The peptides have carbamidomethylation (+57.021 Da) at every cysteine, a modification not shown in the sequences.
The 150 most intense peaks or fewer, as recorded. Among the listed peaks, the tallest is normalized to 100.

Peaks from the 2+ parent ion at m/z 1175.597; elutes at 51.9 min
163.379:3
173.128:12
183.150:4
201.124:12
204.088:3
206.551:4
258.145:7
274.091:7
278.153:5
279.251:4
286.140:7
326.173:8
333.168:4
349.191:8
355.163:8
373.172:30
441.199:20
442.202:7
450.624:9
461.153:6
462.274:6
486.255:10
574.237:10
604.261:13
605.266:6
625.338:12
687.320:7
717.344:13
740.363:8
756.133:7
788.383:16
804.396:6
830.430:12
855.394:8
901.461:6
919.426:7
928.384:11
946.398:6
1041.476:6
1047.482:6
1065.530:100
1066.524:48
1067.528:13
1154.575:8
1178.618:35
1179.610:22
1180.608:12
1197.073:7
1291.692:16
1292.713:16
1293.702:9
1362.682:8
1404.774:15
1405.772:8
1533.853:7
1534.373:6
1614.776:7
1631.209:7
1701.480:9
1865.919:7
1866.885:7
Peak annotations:
- a2, 173.128
- b2, 201.124
- b3, 258.145
- y2, 278.153
- int LGD, 286.140
- int PID, 326.173
- y3, 349.191
- b4-H2O, 355.163
- b4, 373.172
- int PIDD, 441.199
- int PIDD M+1, 442.202
- int SDEE, 461.153
- y4, 462.274
- b5, 486.255
- int PIDDY, 604.261
- int PIDDY M+1, 605.266
- y5, 625.338
- int PIDDYL, 717.344
- y6, 740.363
- y7, 855.394
- b9-H2O, 928.384
- b9, 946.398
- b10-H2O, 1041.476
- y9, 1065.530
- y9 M+1, 1066.524
- y9 M+2, 1067.528
- y10, 1178.618
- y11, 1291.692
- y12, 1404.774
- y12 M+1, 1405.772
Likeliest peptide: SLGDISDEELLLPIDDYLAMK - 0.99
Modifications: none; Elemental formula: C104H168N22O37S; Calculated monoisotopic mass: 2349.1661 Da; Bonds covered: 14 of 20; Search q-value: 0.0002; Precursor neutral mass: 2349.179 Da

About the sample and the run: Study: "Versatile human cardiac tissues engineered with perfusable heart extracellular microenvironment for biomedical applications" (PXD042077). The sample was sourced from Sus scrofa domesticus. Porcine hearts decellularized and processed to ECM hydrogel; bottom-up proteomics digestion; LC-MS/MS on Q Exactive HF. Experimental condition: material: decellularized heart extracellular matrix hydrogel. The peptides come from proteins digested with trypsin. Instrument = Q Exactive HF; fragmentation = HCD.